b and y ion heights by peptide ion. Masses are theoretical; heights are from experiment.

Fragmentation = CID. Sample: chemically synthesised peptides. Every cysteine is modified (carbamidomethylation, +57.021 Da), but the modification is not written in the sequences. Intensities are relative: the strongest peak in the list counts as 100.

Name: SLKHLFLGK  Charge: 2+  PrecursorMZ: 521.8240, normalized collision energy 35
(201.123,4) <b2>
(204.134,10) <y2>
(317.218,11) <y3>
(329.218,4) <b3>
(357.719,7) <y6 2+>
(420.261,3) <b7 2+>
(421.766,52) <y7 2+>
(448.771,15) <b8 2+>
(464.287,25) <y4>
(466.277,4) <b4>
(478.308,7) <y8 2+>
(577.371,22) <y5>
(579.361,16) <b5>
(714.430,100) <y6>
(726.430,15) <b6>
(839.514,22) <b7>
(842.525,28) <y7>
(896.535,11) <b8>

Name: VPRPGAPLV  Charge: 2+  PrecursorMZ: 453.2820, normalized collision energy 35
(197.128,2) <b2>
(231.170,5) <y2>
(254.156,3) <b5 2+>
(289.674,1) <b6 2+>
(328.223,42) <y3>
(338.200,53) <b7 2+>
(353.230,7) <b3>
(355.221,1) <y7 2+>
(394.742,100) <b8 2+>
(399.260,2) <y4>
(403.748,71) <y8 2+>
(507.304,2) <b5>
(553.334,11) <y6>
(578.341,75) <b6>
(675.394,2) <b7>
(709.436,7) <y7>
(788.478,26) <b8>
(806.488,7) <y8>

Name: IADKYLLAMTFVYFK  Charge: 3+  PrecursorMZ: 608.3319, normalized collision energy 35
(185.128,5) <b2>
(229.126,2) <y3 2+>
(294.181,12) <y2>
(296.160,1) <b5 2+>
(300.155,3) <b3>
(352.194,6) <y5 2+>
(402.718,19) <y6 2+>
(409.245,26) <b7 2+>
(428.250,5) <b4>
(444.763,39) <b8 2+>
(457.245,33) <y3>
(468.238,47) <y7 2+>
(503.757,11) <y8 2+>
(510.283,39) <b9 2+>
(556.313,54) <y4>
(560.299,39) <y9 2+>
(591.314,24) <b5>
(616.841,3) <y10 2+>
(634.341,14) <b11 2+>
(683.876,24) <b12 2+>
(698.373,4) <y11 2+>
(703.381,84) <y5>
(704.398,78) <b6>
(762.420,4) <y12 2+>
(765.407,20) <b13 2+>
(804.429,100) <y6>
(817.482,52) <b7>
(819.934,33) <y13 2+>
(838.941,13) <b14 2+>
(855.452,19) <y14 2+>
(888.519,62) <b8>
(935.470,49) <y7>
(1006.507,21) <y8>
(1019.559,11) <b9>
(1119.591,2) <y9>
(1120.607,3) <b10>
(1267.676,1) <b11>

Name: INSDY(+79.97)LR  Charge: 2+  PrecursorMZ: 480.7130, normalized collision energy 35
(175.119,2) <y1>
(228.134,29) <b2>
(288.203,4) <y2>
(315.166,5) <b3>
(367.149,3) <y5 2+>
(424.171,11) <y6 2+>
(430.193,5) <b4>
(531.233,12) <y3>
(646.260,12) <y4>
(673.223,2) <b5>
(733.292,100) <y5>
(847.335,18) <y6>

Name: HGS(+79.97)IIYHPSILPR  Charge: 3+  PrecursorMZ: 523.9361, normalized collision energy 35
(195.088,2) <b2>
(272.172,1) <y2>
(341.716,24) <y6 2+>
(385.256,3) <y3>
(410.245,4) <y7 2+>
(444.692,12) <b7 2+>
(475.170,4) <b4>
(491.777,100) <y8 2+>
(498.340,6) <y4>
(548.319,2) <y9 2+>
(585.372,7) <y5>
(588.254,4) <b5>
(604.861,5) <y10 2+>
(649.818,1) <b11 2+>
(682.425,27) <y6>
(688.360,2) <y11 2+>
(716.871,1) <y12 2+>
(751.317,5) <b6>
(819.484,2) <y7>
(888.376,5) <b7>

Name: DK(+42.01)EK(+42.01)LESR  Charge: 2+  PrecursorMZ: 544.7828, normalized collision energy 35
(175.119,4) <y1>
(262.151,49) <y2>
(286.140,37) <b2>
(391.194,60) <y3>
(402.217,1) <y6 2+>
(414.211,2) <b6 2+>
(415.182,31) <b3>
(487.269,16) <y7 2+>
(504.278,49) <y4>
(585.288,32) <b4>
(674.383,51) <y5>
(698.372,33) <b5>
(803.426,100) <y6>
(827.415,34) <b6>
(914.447,8) <b7>

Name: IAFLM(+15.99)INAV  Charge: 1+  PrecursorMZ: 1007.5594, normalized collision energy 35
(332.197,3) <b3>
(445.281,3) <b4>
(563.286,7) <y5>
(592.316,34) <b5>
(676.370,5) <y6>
(705.400,39) <b6>
(819.443,28) <b7>
(823.438,9) <y7>
(890.480,100) <b8>

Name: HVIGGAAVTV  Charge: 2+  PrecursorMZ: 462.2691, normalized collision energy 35
(219.134,44) <y2>
(318.202,3) <y3>
(353.206,11) <b8 2+>
(389.239,3) <y4>
(403.730,100) <b9 2+>
(535.299,3) <b6>
(606.336,7) <b7>
(705.404,77) <b8>
(806.452,9) <b9>

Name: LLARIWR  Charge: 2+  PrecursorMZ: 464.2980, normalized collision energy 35
(175.119,60) <y1>
(227.175,35) <b2>
(284.202,2) <b5 2+>
(298.213,6) <b3>
(315.695,8) <y4 2+>
(351.214,25) <y5 2+>
(361.198,29) <y2>
(377.242,4) <b6 2+>
(407.756,27) <y6 2+>
(454.314,48) <b4>
(474.282,42) <y3>
(567.398,21) <b5>
(630.383,4) <y4>
(701.421,12) <y5>
(753.477,100) <b6>